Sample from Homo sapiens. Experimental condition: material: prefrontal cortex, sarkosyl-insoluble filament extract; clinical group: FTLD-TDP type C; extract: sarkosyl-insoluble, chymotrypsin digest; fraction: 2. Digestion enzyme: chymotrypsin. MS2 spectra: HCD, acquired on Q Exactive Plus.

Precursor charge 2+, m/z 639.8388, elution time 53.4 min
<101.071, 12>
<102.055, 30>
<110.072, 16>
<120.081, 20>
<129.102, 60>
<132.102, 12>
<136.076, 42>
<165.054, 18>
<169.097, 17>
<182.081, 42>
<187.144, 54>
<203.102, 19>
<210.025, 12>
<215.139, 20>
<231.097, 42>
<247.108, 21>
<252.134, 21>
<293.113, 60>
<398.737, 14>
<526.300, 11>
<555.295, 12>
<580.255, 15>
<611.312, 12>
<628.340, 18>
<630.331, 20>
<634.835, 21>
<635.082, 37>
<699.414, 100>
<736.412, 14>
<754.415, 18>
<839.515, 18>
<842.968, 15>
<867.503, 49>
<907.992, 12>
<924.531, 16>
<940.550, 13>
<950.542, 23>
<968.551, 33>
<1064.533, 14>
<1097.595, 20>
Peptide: TITRLNPATEY (99%)
PTMs: none; Calculated monoisotopic mass: 1277.6616 Da; Error: +1.2 ppm; Bond coverage: 6 of 10; Taxon: Homo sapiens; Neutral mass: 1277.663 Da; Order not shown by the fragments: T1-I2, T3-N6
Peaks accounted for:
y1: 182.081
y5: 580.255
y9: 1064.533
b2: 215.139
b6: 699.414
b7++: 398.737
b8: 867.503
b9: 968.551
b10: 1097.595
y2-H2O: 293.113
b9-H2O: 950.542
a2: 187.144
a9: 940.550
internal PA: 169.097
internal TE-CO: 203.102
internal TE: 231.097
imm(E): 102.055
imm(Y): 136.076